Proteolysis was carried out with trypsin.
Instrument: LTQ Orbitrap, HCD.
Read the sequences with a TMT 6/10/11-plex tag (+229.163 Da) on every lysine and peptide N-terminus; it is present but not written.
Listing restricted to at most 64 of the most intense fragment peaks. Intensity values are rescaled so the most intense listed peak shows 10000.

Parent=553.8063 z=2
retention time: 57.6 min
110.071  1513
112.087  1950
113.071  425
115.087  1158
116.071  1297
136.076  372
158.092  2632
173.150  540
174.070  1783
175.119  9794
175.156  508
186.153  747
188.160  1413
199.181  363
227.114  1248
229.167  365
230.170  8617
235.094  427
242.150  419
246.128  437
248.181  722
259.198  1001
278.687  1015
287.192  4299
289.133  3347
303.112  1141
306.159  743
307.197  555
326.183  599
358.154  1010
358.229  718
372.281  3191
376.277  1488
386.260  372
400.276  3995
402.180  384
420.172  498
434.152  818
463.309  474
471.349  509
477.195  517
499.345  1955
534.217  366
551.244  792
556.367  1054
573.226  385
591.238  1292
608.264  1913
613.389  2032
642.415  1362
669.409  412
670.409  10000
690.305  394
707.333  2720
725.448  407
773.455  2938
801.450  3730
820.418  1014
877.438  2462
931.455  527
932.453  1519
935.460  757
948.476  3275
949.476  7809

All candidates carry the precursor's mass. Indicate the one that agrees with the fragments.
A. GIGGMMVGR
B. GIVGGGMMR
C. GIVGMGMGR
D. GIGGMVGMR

B
Tally of matched b and y ions: 5 for A, 13 for B, 9 for C and 7 for D.

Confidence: 0.99
Peak identities: 112.087 -> Imm-R-NH3, 158.092 -> y1-NH3, 175.119 -> y1, 230.170 -> intact tag, 259.198 -> a1, 287.192 -> b1, 289.133 -> y2-NH3, 303.112 -> internal-GGGM, 306.159 -> y2, 372.281 -> a2, 400.276 -> b2, 420.172 -> y3-NH3, 471.349 -> a3, 477.195 -> y4-NH3, 499.345 -> b3, 534.217 -> y5-NH3, 551.244 -> y5, 556.367 -> b4, 591.238 -> y6-NH3, 608.264 -> y6, 613.389 -> b5, 642.415 -> a6, 670.409 -> b6, 690.305 -> y7-NH3, 707.333 -> y7, 773.455 -> a7, 801.450 -> b7, 820.418 -> y8